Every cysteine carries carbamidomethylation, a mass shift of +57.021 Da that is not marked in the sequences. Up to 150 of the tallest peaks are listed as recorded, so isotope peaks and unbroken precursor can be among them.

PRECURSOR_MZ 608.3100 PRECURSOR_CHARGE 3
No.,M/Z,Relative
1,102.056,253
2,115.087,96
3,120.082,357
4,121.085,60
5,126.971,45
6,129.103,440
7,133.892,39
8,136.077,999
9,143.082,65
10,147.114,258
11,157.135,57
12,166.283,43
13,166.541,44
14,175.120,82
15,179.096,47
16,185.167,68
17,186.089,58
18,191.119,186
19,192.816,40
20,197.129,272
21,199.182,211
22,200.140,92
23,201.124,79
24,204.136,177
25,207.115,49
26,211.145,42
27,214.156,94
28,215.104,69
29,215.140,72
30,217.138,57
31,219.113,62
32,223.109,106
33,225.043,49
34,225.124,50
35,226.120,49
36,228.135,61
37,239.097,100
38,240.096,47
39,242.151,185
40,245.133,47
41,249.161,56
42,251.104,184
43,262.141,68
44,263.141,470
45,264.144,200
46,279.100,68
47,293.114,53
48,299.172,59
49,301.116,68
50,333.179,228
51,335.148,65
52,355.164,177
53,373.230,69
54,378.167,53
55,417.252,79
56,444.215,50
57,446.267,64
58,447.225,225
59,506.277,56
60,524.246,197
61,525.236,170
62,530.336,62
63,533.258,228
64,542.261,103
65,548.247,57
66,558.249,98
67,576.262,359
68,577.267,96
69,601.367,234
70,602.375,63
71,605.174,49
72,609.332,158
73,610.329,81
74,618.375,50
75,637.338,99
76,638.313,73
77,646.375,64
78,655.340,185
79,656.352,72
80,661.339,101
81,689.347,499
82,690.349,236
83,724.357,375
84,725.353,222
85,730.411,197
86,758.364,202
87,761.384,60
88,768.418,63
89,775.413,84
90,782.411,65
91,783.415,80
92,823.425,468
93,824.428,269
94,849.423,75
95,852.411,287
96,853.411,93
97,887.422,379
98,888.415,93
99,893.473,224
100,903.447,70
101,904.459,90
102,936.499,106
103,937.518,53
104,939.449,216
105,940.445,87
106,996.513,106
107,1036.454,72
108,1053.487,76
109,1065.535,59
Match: KLMCPQEIVDYIADK
Confidence in the match: near certain, 99%
Modifications: only the fixed ones
Chemical formula: C80H131N19O25S2
Theoretical neutral mass: 1821.9005 Da
Intensity explained: 35%
Cleavages seen: 10 of 14
Protein: Acyl carrier protein, mitochondrial (NDUFAB1, O14561)
Position in protein: 137-151
Precursor neutral mass: 1821.908 Da
Residues whose order the peaks leave open: K1-M3, P5-Q6, D10-Y11
Annotation:
- y1, 147.114
- y2, 262.141
- y3, 333.179
- y4, 446.267
- y6, 724.357
- y7, 823.425
- y8, 936.499
- y9, 1065.535
- b3, 373.230
- b4, 533.258
- b6, 758.364
- b7, 887.422
- b7^2, 444.215
- b11^2, 689.347
- y1-18, 129.103
- int(PQE), 355.164
- int(VDY), 378.167
- imm(E), 102.056
- imm(Y), 136.077
- y7 isotope, 824.428

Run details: Species sampled: Homo sapiens. Sample conditions: material: cell line. Fragmentation by HCD.